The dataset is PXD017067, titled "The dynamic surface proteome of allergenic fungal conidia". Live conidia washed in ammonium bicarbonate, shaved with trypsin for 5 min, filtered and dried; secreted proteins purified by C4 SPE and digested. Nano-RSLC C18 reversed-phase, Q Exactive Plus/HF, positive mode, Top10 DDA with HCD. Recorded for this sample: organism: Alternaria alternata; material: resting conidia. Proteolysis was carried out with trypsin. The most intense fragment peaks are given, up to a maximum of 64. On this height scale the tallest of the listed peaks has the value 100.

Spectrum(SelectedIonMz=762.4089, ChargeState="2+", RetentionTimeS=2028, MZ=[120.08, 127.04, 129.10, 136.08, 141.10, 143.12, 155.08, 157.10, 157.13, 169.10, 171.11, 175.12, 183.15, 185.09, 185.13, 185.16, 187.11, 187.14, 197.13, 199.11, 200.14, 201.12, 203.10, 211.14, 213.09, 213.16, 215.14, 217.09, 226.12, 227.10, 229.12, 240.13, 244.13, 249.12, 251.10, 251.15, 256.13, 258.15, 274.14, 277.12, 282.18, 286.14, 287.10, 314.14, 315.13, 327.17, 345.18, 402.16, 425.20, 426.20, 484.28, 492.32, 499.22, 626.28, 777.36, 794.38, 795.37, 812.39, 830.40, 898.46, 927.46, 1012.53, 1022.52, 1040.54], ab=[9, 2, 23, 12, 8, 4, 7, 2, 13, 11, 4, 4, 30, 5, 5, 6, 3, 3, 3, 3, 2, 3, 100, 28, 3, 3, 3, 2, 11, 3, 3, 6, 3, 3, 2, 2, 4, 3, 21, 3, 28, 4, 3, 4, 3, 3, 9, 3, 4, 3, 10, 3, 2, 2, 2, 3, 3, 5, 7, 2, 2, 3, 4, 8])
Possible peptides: {"EKSNGQSVPIPIAPS": "99%"}
Formula: C66H110N18O23
Precursor error: +2.7 ppm
Explained intensity: 46%
Observed mass: 1522.803 Da
Termini: one end was not made by the enzyme
Order taken from the database: E1-K2, N4-V8, P11-I12, P14-S15
Fragment assignments: 203.10 y2 +PS, 274.14 y3 +A, 484.28 y5 +PI, 258.15 b2 +EK, 345.18 b3 +S, 830.40 b8, 927.46 b9 +P, 1040.54 b10 +I, 185.09 y2-H2O, 256.13 y3-H2O, 240.13 b2-H2O, 327.17 b3-H2O, 499.22 b5-NH3, 812.39 b8-H2O, 1022.52 b10-H2O, 282.18 int PIA, 492.32 int PIPIA